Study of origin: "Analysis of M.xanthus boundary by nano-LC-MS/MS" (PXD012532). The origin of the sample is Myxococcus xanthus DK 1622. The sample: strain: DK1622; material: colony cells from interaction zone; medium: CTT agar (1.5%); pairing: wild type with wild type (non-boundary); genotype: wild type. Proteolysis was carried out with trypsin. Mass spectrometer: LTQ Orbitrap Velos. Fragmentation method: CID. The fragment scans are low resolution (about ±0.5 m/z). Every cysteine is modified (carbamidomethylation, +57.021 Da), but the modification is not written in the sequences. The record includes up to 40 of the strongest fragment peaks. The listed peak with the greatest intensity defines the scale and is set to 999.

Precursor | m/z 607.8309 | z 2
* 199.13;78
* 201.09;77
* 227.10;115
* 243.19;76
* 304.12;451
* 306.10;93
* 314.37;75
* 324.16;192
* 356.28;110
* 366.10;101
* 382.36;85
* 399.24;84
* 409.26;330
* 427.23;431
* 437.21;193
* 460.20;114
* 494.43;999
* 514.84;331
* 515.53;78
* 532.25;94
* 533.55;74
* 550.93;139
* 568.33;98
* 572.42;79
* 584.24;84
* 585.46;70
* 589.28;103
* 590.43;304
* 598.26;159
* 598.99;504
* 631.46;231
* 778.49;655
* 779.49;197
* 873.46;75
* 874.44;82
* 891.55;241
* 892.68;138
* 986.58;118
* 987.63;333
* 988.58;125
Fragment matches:
  631.46 y7
  778.49 y8 +F
  891.55 y9 +L
  514.84 y10++ +H
  572.42 y11++ +D
  324.16 b3 +ADH
  437.21 b4 +L
  584.24 b5 +F
  873.46 y9-H2O
  874.44 y9-NH3
  306.10 b3-H2O
  409.26 a4
  598.99 precursor-H2O++
  779.49 y8 isotope
  892.68 y9 isotope
Call: ADHLFSALGGVK
Est. probability: 90%
Elemental formula: C55H87N15O16
Explained intensity: 43%
Backbone bonds with an ion: 5 of 11
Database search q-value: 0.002
Protein: Transporter (MXAN_6976, Q1CWY2)
Protein's organism: Myxococcus xanthus
Neutral mass: 1213.647 Da
Peptide ends: one end was not made by the enzyme